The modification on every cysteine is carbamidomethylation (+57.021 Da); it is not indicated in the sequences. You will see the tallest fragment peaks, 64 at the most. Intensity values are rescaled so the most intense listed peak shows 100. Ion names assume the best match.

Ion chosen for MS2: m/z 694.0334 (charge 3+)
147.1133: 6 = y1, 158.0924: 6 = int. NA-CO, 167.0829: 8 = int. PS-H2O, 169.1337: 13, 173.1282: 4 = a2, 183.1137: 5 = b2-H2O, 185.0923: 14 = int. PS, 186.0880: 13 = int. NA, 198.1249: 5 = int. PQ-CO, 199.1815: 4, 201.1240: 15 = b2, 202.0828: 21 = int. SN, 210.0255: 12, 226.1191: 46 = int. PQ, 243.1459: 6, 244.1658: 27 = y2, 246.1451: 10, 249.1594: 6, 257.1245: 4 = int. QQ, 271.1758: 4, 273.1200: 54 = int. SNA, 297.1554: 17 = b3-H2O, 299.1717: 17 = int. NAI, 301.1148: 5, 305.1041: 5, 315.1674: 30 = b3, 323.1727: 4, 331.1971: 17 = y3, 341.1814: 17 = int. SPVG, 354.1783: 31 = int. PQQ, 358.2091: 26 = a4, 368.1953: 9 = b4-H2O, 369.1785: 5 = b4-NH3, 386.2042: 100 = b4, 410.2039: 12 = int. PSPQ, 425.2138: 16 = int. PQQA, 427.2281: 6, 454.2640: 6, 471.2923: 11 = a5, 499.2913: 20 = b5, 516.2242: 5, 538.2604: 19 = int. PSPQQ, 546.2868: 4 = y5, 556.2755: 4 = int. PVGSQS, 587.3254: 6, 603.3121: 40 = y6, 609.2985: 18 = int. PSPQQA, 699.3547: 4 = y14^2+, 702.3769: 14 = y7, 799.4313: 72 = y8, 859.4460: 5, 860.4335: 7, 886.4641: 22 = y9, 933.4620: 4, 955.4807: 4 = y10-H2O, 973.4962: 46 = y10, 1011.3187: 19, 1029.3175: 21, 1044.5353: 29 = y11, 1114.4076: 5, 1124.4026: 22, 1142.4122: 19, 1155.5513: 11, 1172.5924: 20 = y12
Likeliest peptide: ISNAIPSPQQASSPVGSQSPK
Certainty: 0.99
PTMs: none
Monoisotopic mass: 2079.0596 Da
Precursor mass error: +9.0 ppm
Explained intensity: 81%
Backbone bonds with an ion: 16 of 20
Neutral mass: 2079.078 Da

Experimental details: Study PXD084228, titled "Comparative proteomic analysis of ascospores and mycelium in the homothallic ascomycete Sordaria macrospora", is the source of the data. Sample: Sordaria macrospora. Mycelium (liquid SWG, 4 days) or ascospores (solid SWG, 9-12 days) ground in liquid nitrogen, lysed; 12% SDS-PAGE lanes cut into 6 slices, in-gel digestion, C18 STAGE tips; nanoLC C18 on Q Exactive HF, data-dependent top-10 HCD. Sample conditions: genotype: wild type; medium: SWG medium. Digestion was done with trypsin. Instrument: Q Exactive HF, HCD.